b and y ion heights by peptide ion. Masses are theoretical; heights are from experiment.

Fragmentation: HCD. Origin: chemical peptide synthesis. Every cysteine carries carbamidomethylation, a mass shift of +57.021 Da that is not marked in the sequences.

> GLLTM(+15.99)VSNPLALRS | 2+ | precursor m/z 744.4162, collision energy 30
<pre>
171.113: 150 (b2)
262.151: 200 (y2)
284.197: 170 (b3)
375.235: 230 (y3)
385.245: 150 (b4)
446.272: 270 (y4)
532.280: 80 (b5)
552.298: 70 (y10^2)
559.356: 50 (y5)
602.821: 140 (y11^2)
631.348: 70 (b6)
656.409: 750 (y6)
659.363: 30 (y12^2)
718.380: 30 (b7)
770.452: 310 (y7)
832.423: 30 (b8)
857.484: 1000 (y8)
956.552: 580 (y9)
1103.588: 260 (y10)
1113.597: 10 (b11)
1204.635: 240 (y11)
1317.719: 30 (y12)
</pre>

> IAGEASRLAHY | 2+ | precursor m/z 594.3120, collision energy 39
<pre>
182.081: 80 (y1)
185.128: 660 (b2)
242.150: 250 (b3)
319.140: 780 (y2)
371.193: 40 (b4)
373.701: 10 (y6^2)
390.177: 190 (y3)
409.219: 30 (y7^2)
442.230: 20 (b5)
473.741: 30 (y8^2)
502.251: 130 (y9^2)
503.261: 80 (y4)
503.775: 20 (b10^2)
529.262: 10 (b6)
537.770: 170 (y10^2)
659.362: 60 (y5)
685.363: 490 (b7)
746.394: 210 (y6)
798.447: 120 (b8)
817.432: 470 (y7)
869.484: 350 (b9)
946.474: 120 (y8)
1003.496: 1000 (y9)
1006.543: 30 (b10)
1074.533: 900 (y10)
</pre>

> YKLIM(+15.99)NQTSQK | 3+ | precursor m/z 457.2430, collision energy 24
<pre>
147.113: 170 (y1)
232.129: 20 (y4^2)
275.171: 70 (y2)
292.166: 270 (b2)
296.158: 30 (y5^2)
333.188: 130 (b5^2)
353.180: 30 (y6^2)
362.203: 360 (y3)
390.210: 190 (b6^2)
405.250: 140 (b3)
426.698: 160 (y7^2)
454.239: 110 (b7^2)
463.251: 1000 (y4)
483.240: 70 (y8^2)
504.763: 50 (b8^2)
518.334: 190 (b4)
539.782: 90 (y9^2)
591.310: 150 (y5)
603.829: 260 (y10^2)
612.308: 20 (b10^2)
665.369: 140 (b5)
705.353: 260 (y6)
779.412: 70 (b6)
852.388: 60 (y7)
907.471: 20 (b7)
</pre>

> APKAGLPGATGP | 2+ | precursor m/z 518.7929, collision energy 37
<pre>
116.071: 880 (y1)
169.097: 70 (b2)
173.092: 1000 (y2)
274.140: 130 (y3)
297.192: 60 (b3)
318.197: 10 (b7^2)
346.708: 40 (b8^2)
368.229: 100 (b4)
382.227: 20 (b9^2)
402.198: 10 (y5)
425.251: 40 (b5)
499.251: 140 (y6)
538.335: 340 (b6)
635.388: 10 (b7)
692.409: 90 (b8)
763.446: 80 (b9)
864.494: 50 (b10)
921.515: 30 (b11)
</pre>

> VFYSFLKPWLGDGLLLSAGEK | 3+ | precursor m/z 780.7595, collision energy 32
<pre>
147.113: 350 (y1)
247.144: 1000 (b2)
276.155: 80 (y2)
333.177: 280 (y3)
404.214: 280 (y4)
410.207: 120 (b3)
491.246: 720 (y5)
497.239: 70 (b4)
604.330: 640 (y6)
641.355: 30 (b10^2)
644.308: 40 (b5)
717.414: 620 (y7)
728.396: 260 (y14^2)
755.890: 20 (b13^2)
757.392: 40 (b6)
792.443: 290 (y15^2)
830.498: 120 (y8)
848.985: 40 (y16^2)
885.487: 30 (b7)
887.520: 420 (y9)
966.035: 130 (y18^2)
982.540: 40 (b8)
1002.547: 150 (y10)
1047.567: 170 (y19^2)
1059.568: 610 (y11)
1121.101: 50 (y20^2)
1168.619: 50 (b9)
1172.652: 240 (y12)
1358.731: 90 (y13)
1455.784: 990 (y14)
1510.773: 40 (b13)
1583.879: 30 (y15)
</pre>

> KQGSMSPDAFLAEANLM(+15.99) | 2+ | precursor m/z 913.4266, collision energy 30
<pre>
166.053: 740 (y1)
257.161: 30 (b2)
279.137: 1000 (y2)
393.180: 280 (y3)
401.214: 30 (b4)
451.705: 40 (b9^2)
464.217: 210 (y4)
525.240: 120 (b10^2)
532.255: 140 (b5)
581.782: 200 (b11^2)
593.260: 90 (y5)
617.300: 220 (b12^2)
619.287: 330 (b6)
664.297: 120 (y6)
681.822: 210 (b13^2)
716.340: 40 (b7)
717.340: 100 (b14^2)
774.362: 70 (b15^2)
777.381: 60 (y7)
830.904: 250 (b16^2)
902.404: 270 (b9)
924.450: 30 (y8)
1049.472: 460 (b10)
1162.556: 400 (b11)
1207.566: 50 (y11)
1233.593: 250 (b12)
1362.636: 140 (b13)
1433.673: 100 (b14)
1547.716: 50 (b15)
</pre>